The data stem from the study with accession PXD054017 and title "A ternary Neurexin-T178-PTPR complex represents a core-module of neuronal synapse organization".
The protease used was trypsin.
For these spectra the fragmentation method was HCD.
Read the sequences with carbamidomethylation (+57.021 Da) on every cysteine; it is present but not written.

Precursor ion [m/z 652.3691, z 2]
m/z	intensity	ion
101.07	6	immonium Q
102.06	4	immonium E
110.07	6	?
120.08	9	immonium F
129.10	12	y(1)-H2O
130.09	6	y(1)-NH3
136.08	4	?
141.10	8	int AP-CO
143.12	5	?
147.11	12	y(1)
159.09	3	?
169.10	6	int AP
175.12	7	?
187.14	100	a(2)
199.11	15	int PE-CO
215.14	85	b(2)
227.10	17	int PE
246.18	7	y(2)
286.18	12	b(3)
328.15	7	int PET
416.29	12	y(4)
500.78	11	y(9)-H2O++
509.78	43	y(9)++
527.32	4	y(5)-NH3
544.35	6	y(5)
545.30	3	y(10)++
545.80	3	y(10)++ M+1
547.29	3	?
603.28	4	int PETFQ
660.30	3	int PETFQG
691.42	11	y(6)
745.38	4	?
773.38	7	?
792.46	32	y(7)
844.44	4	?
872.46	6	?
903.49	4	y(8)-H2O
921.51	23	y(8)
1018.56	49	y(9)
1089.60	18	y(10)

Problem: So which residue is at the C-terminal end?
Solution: That is lysine (K).

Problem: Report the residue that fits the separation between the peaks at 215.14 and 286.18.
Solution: Delta = 71.04; match: alanine (A) (residue mass 71.04).

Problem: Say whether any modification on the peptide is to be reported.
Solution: No, there is none to report.

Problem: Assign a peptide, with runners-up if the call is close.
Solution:
- TLAPETFQGLVK (0.99)

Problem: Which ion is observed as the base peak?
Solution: m/z 187.14 is assigned as a(2), that is, the first 2 residues (TL), charge 1+, minus CO.

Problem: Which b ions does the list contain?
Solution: b2 and b3.

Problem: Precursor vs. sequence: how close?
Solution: The calculated m/z is 652.3665, so the error is +4.1 ppm.